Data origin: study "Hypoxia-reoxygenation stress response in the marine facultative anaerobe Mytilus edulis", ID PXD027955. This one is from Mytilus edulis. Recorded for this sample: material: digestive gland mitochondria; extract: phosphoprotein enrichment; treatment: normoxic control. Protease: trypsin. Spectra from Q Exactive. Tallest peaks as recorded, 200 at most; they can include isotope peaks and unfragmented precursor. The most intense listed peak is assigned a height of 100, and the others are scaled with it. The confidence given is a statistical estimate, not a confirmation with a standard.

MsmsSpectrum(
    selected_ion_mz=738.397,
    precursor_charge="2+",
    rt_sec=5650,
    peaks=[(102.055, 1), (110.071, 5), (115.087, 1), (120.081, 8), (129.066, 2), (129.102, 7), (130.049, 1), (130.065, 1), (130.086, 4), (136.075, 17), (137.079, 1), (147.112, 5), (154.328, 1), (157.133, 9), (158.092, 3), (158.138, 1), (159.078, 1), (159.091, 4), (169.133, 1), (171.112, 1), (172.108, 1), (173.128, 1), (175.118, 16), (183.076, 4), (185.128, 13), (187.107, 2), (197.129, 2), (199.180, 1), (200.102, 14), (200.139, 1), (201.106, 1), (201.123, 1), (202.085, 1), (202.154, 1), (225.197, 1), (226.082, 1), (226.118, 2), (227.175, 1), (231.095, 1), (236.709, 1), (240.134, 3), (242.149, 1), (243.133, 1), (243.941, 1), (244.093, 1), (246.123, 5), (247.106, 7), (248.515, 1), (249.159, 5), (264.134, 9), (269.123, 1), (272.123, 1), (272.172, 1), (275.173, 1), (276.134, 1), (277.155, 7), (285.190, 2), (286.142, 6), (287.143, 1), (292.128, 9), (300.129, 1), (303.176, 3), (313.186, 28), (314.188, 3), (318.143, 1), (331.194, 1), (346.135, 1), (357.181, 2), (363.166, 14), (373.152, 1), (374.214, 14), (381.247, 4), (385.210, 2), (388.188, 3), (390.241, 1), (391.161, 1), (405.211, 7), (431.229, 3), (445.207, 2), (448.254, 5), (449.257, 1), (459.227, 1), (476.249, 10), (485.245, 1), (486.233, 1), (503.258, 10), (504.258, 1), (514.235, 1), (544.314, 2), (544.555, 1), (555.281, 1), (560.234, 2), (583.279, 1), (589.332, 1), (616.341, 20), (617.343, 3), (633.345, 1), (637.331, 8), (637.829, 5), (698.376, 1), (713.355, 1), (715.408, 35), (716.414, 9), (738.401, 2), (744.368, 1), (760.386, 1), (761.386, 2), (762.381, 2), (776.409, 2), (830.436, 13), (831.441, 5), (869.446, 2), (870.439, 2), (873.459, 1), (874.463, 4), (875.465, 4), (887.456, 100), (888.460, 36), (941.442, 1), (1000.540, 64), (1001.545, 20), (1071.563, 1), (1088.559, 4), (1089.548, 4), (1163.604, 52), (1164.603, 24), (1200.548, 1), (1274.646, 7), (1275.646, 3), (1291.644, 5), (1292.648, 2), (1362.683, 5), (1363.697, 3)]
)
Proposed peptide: IAQYLGDVLEAQR [secure]
PTMs: none
Formula: C65H106N18O21
Monoisotopic mass: 1474.7780 Da
Matched intensity: 79%
Bond coverage: 11 of 12
Organism: Mytilus edulis
Observed mass: 1474.779 Da
Residues the ladder does not order: I1-A2
What each peak is: {"175.118": "y1+", "303.176": "y2+", "374.214": "y3+", "503.258": "y4+", "616.341": "y5+", "715.408": "y6+", "830.436": "y7+", "887.456": "y8+", "1000.540": "y9+", "1163.604": "y10+", "185.128": "b2+", "313.186": "b3+", "476.249": "b4+", "589.332": "b5+", "761.386": "b7+", "158.092": "y1-NH3+", "485.245": "y4-H2O+", "486.233": "y4-NH3+", "698.376": "y6-NH3+", "869.446": "y8-H2O+", "1274.646": "y11-NH3+", "637.331": "y11-H2O++", "459.227": "b4-NH3+", "157.133": "a2+", "285.190": "a3+", "448.254": "a4+", "171.112": "internal LG", "172.108": "internal AQ-CO", "200.102": "internal AQ", "243.133": "internal LE", "249.159": "internal YL-CO", "264.134": "internal QY-CO", "272.123": "internal GDV", "277.155": "internal YL", "286.142": "internal LGD", "292.128": "internal QY", "363.166": "internal AQY", "385.210": "internal LGDV", "405.211": "internal QYL", "102.055": "immonium E", "136.075": "immonium Y", "137.079": "immonium Y M+1", "158.138": "a2+ M+1", "201.106": "internal AQ M+1", "287.143": "internal LGD M+1", "314.188": "b3+ M+1", "449.257": "a4+ M+1", "504.258": "y4+ M+1", "617.343": "y5+ M+1", "637.829": "y11-H2O++ M+1", "716.414": "y6+ M+1", "831.441": "y7+ M+1", "888.460": "y8+ M+1", "1001.545": "y9+ M+1", "1164.603": "y10+ M+1", "1275.646": "y11-NH3+ M+1"}